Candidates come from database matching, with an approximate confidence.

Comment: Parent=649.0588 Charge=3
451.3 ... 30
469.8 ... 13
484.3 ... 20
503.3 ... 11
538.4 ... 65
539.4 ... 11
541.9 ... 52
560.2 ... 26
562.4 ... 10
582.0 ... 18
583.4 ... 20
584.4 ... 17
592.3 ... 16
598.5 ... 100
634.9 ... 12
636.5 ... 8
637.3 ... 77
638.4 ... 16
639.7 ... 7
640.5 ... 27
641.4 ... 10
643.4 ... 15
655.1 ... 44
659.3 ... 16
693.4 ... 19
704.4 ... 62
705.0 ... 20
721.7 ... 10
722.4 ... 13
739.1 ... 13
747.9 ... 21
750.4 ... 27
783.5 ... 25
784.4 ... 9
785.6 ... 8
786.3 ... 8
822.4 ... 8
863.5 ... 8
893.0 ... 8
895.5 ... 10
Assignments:
451.3	y1
484.3	b6^2
538.4	y2
539.4	y2 isotope
541.9	b7^2
582.0	y8^2
598.5	b8^2
637.3	y3
638.4	y3 isotope
655.1	b9^2
704.4	b10^2
739.1	b11-H2O^2
747.9	b11^2
750.4	y4
783.5	b4
784.4	b4 isotope
863.5	y5
Best hit: (+304.21)-IVEHPSDLIVSK(+304.21)
Est. probability: 99%
Mods: a TMTpro tag on the N-terminus and a TMTpro tag on K12
Molecular formula: C76[13C]14H151N17[15N]4O25
Backbone bonds with an ion: 7 of 11
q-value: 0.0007
Protein: Roundabout homolog 1 (ROBO1, Q9Y6N7)
Position in protein: 70-81
Protein's organism: Homo sapiens

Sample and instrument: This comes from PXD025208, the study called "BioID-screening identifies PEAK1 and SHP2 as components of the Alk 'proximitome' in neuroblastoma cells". Species sampled: Homo sapiens. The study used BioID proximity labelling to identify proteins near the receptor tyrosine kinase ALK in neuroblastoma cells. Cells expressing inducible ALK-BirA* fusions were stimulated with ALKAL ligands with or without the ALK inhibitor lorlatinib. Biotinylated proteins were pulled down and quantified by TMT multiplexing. Digestion protease: trypsin. Run on Orbitrap Fusion Lumos, fragmented with CID. Low-resolution MS/MS; allow 0.5 m/z on fragment masses.